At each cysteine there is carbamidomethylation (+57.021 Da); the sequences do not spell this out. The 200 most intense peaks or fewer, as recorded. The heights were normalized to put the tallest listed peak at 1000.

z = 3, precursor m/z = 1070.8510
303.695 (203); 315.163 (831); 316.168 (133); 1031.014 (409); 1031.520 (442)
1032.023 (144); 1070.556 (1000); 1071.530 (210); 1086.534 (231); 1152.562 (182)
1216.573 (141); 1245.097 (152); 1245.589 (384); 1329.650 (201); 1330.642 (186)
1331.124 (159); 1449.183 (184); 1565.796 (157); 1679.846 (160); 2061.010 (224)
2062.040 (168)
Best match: SQVFSTAADN[+0.9840]QPAVDIHVLQGERPMAADNK
P(correct): 0.20
Runners-up: SQVFSTAADNQ[+0.9840]PAVDIHVLQGERPMAADNK, 0.15
The doubt is over which residue is modified.
Identified fragments for the first candidate:
315.163  b3
1031.520  y19^2 M+1
1031.014  y19^2
1245.589  y23^2
1086.534  y20-17^2
2061.010  y19
1329.650  y12
1330.642  y12 M+1
1152.562  y21^2
1565.796  y14
1032.023  y19^2 M+2
1216.573  y11
316.168  b3 M+1

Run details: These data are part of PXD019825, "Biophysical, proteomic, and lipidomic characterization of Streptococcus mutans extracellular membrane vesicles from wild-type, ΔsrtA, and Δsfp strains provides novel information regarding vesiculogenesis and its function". In terms of species, the sample is from Streptococcus mutans serotype C. Sample conditions: material: cytoplasmic membrane; medium: Terleckyj defined medium; genotype: srtA deletion. Digestion was done with trypsin. Tandem mass spectra were obtained on Q Exactive HF.